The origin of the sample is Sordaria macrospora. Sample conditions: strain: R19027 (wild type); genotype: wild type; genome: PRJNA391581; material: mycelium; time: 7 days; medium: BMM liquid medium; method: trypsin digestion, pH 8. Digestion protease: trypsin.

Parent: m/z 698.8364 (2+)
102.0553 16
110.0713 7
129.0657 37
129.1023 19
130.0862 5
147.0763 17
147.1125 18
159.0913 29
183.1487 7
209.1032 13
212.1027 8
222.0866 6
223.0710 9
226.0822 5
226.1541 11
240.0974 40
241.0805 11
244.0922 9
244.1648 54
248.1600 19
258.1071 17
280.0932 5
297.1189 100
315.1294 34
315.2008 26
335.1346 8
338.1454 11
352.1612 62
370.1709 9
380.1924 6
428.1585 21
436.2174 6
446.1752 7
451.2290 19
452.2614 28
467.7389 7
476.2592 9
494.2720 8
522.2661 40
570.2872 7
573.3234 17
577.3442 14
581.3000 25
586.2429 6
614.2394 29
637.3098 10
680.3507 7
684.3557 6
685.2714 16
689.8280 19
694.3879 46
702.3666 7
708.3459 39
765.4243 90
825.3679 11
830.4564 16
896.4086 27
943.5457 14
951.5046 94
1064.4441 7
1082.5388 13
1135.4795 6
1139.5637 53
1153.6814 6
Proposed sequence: EQGMWALEHAPK - very high
Modified residues: none
Chemical formula: C62H93N17O18S
Mass error: -1.6 ppm
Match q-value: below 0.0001
Neutral mass: 1395.658 Da
Order taken from the database: E1-Q2
Fragment assignments: 147.11 y1, 244.16 y2, 315.20 y3, 452.26 y4, 581.30 y5, 694.39 y6, 765.42 y7, 951.50 y8, 476.26 y8 2+, 1082.54 y9, 1139.56 y10, 570.29 y10 2+, 258.11 b2, 315.13 b3, 446.18 b4, 129.10 y1-H2O, 130.09 y1-NH3, 226.15 y2-H2O, 467.74 y8-NH3 2+, 240.10 b2-H2O, 241.08 b2-NH3, 297.12 b3-H2O, 428.16 b4-H2O, 614.24 b5-H2O, 685.27 b6-H2O, 102.06 a1, 689.83 p-H2O 2+, 209.10 int. HA, 338.15 int. EHA, 380.19 int. LEH, 451.23 int. ALEH, 110.07 immonium H, 159.09 immonium W
Probably co-isolated: ENPLLKEPLDTK, charge 2, m/z 698.89; its peaks: 244.09 b2, 248.16 y2, 573.32 y5, 702.37 y6, 830.46 y7, 943.55 y8, 1153.68 y10